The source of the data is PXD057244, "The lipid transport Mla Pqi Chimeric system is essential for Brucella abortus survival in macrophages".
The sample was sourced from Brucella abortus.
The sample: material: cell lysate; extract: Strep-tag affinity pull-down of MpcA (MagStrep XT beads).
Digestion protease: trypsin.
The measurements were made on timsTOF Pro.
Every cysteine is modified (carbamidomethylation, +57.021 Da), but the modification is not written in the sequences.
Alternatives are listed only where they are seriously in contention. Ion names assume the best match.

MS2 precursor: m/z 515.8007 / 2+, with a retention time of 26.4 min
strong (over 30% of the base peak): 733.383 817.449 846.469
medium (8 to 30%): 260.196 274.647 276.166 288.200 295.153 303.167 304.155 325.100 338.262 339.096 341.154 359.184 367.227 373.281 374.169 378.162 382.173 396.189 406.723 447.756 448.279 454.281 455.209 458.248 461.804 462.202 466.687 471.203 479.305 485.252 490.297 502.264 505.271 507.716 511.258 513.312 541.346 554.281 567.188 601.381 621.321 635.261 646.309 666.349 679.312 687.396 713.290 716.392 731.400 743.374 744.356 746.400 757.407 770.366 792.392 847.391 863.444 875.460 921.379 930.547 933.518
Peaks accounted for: 288.200 [y2 +LR]; 490.297 [y4 +TT]; 733.383 [y6 +NE]; 846.469 [y7 +L]
Peptide call: AILNETTLR
P(correct): 99%
Precursor mass error: +4.8 ppm
Explained intensity: 23%
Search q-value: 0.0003
Protein: Outer membrane beta-barrel protein (BruAb2_0072, Q57A11)
Residues: 173-181